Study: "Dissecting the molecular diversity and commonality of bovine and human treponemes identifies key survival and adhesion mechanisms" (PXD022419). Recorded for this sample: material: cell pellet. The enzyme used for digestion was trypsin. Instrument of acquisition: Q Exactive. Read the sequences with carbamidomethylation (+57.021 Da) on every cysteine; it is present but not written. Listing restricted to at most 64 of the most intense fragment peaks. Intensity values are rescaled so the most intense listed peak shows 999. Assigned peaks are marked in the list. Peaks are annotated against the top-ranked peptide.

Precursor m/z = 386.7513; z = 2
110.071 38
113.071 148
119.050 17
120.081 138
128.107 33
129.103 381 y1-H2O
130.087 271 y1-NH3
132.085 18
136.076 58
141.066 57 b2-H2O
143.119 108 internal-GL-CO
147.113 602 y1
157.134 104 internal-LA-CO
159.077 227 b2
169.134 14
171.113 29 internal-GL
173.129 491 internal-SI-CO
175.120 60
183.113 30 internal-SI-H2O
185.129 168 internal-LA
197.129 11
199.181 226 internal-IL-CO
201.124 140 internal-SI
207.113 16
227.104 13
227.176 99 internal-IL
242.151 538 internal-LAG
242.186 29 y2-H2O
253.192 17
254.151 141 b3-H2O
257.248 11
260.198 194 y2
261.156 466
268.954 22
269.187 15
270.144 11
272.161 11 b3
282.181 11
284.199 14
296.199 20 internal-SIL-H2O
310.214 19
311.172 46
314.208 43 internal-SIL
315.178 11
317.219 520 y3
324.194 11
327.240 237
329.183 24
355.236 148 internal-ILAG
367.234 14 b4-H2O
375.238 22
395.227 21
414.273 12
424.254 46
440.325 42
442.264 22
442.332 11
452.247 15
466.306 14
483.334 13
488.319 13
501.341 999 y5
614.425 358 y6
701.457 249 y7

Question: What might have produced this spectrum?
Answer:
1. ASILAGLK (confidence 0.99)

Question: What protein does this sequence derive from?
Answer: ParB/RepB/Spo0J family partition protein (parB, A0A0B7GWC7, Treponema phagedenis), residues 98 to 105.